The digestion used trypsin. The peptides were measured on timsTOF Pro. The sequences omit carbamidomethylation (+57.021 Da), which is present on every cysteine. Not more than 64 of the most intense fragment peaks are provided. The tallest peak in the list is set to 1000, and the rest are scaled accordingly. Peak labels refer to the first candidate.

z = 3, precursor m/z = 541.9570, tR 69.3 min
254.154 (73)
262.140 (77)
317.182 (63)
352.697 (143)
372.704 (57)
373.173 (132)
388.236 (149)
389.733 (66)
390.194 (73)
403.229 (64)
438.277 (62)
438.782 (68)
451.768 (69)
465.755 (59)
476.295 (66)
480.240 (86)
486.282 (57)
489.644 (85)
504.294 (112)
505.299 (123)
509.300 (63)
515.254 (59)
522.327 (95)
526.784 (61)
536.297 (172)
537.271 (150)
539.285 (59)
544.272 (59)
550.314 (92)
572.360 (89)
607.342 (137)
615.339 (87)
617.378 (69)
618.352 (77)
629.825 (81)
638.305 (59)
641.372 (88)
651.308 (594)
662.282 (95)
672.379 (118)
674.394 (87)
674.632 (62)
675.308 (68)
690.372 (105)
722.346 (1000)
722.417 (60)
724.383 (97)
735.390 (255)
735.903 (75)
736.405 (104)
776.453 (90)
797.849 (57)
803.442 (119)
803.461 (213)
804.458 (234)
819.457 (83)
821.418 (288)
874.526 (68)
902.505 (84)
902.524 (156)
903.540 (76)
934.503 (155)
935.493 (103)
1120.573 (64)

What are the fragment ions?
y_2 +DK: 262.140
y_3 +Q: 390.194
y_4 +F: 537.271
y_5 +N: 651.308
y_6 +A: 722.346
y_7 +V: 821.418
y_8 +L: 934.503
y_9 +W: 1120.573
y_12++ +VLH: 735.390
b_3 +GPV: 254.154
b_5 +LH: 504.294
b_6 +W: 690.372
b_7 +L: 803.461
b_8 +V: 902.524
b_8++: 451.768
y_3-NH3: 373.173
b_5-H2O: 486.282
a_5: 476.295
a_8: 874.526
internal-VLHW: 536.297
internal-LHWL: 550.314

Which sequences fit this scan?
  GPVLHWLVANFQDK 99%

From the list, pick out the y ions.
y2, y3, y4, y5, y6, y7, y8, y9 and y12.

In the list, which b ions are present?
b3, b5, b6, b7 and b8.

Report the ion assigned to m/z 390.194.
m/z 390.194, ion y_3, the last 3 residues (QDK), charge 1+.